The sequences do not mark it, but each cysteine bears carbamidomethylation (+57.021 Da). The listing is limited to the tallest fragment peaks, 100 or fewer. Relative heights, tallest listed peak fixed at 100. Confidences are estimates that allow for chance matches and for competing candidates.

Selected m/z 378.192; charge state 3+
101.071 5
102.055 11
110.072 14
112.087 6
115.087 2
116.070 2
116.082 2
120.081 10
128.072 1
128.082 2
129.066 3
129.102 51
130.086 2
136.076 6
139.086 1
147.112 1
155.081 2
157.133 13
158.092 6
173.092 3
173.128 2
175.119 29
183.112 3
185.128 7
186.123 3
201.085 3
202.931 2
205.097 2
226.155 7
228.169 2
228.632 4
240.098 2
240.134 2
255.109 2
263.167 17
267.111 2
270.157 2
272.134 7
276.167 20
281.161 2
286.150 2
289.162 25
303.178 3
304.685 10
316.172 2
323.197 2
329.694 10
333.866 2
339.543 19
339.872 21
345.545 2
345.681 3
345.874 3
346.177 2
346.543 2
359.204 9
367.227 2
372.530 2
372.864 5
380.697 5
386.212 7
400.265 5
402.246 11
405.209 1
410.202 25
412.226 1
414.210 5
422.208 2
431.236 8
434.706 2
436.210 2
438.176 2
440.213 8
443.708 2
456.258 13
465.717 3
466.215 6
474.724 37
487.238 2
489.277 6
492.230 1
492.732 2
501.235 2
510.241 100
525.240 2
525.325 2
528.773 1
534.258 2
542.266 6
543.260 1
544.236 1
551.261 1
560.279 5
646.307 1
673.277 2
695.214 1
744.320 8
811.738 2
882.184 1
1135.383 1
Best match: LAEEREETR
Match probability: 99%
Modifications: none | Chemical formula: C45H77N15O19 | Monoisotopic mass: 1131.5520 Da | Matched intensity: 40% | Protein match: Microprocessor complex subunit DGCR8 (DGCR8, Q8WYQ5) | Location: 742-750 | Precursor neutral mass: 1131.554 Da | Residues whose order the peaks leave open: none
Peak assignments:
102.055 → imm E
112.087 → imm R-NH3
157.133 → a2
158.092 → y1-NH3
175.119 → y1
185.128 → b2
276.167 → y2
345.681 → y5++
405.209 → y3
410.202 → y6++
465.717 → y7-H2O++
466.215 → y7-NH3++
474.724 → y7++
501.235 → y8-H2O++
510.241 → y8++
534.258 → y4
544.236 → int EERE

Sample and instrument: The sample material stems from Homo sapiens. Experimental condition: strain: HEK293T; medium: DMEM with 10% fetal calf serum and 2 mM glutamine; method: Q Exactive, HCD, label-free. Proteolysis: trypsin. MS/MS fragmentation: HCD.